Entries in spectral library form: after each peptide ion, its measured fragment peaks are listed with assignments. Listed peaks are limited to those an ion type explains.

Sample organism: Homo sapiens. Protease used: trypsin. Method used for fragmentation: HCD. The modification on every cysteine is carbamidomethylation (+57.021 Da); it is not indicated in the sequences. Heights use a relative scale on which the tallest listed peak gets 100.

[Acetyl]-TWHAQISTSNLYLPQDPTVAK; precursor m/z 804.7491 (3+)
110.072 / 8 (immonium H)
129.103 / 10 (y1-H2O)
130.087 / 7 (y1-NH3)
136.077 / 44 (immonium Y)
147.114 / 9 (y1)
171.077 / 2 (int. ST-H2O)
171.114 / 4 (int. VA)
181.098 / 8 (int. PT-H2O)
189.088 / 4 (int. ST)
199.108 / 2 (int. PT)
200.140 / 4 (y2-H2O)
202.084 / 2 (int. SN)
209.104 / 2 (int. HA)
218.151 / 11 (y2)
226.120 / 11 (int. PQ)
244.094 / 5 (int. QD)
249.161 / 6 (y5-H2O^2)
277.157 / 2 (int. LY)
280.166 / 8 (int. PTV-H2O)
298.178 / 6 (int. PTV)
312.136 / 11 (b2-H2O)
315.169 / 2 (int. SNL)
317.221 / 8 (y3)
337.164 / 2 (int. HAQ)
341.147 / 41 (int. PQD)
369.217 / 11 (int. PTVA)
428.233 / 9 (y8^2)
449.197 / 16 (b3-H2O)
450.252 / 2 (int. HAQI)
484.242 / 4 (b8^2)
497.313 / 10 (y5-H2O)
515.322 / 81 (y5)
520.232 / 9 (b4-H2O)
538.250 / 2 (b4)
539.253 / 2 (int. PQDPT)
630.353 / 13 (y6)
632.306 / 6 (b11-H2O^2)
632.815 / 4 (b11-NH3^2)
638.322 / 13 (int. PQDPTV)
648.293 / 24 (b5-H2O)
666.308 / 4 (b5)
741.380 / 6 (y7-NH3)
758.405 / 9 (y7)
761.377 / 25 (b6-H2O)
779.393 / 7 (b6)
837.458 / 2 (y8-H2O)
848.409 / 7 (b7-H2O)
855.462 / 100 (y8)
949.462 / 2 (b16^2)
968.547 / 17 (y9)
1131.605 / 8 (y10)
1150.539 / 12 (b10-H2O)
1168.552 / 4 (b10)
1263.645 / 8 (b11-H2O)
1264.624 / 6 (b11-NH3)
Confidence: secure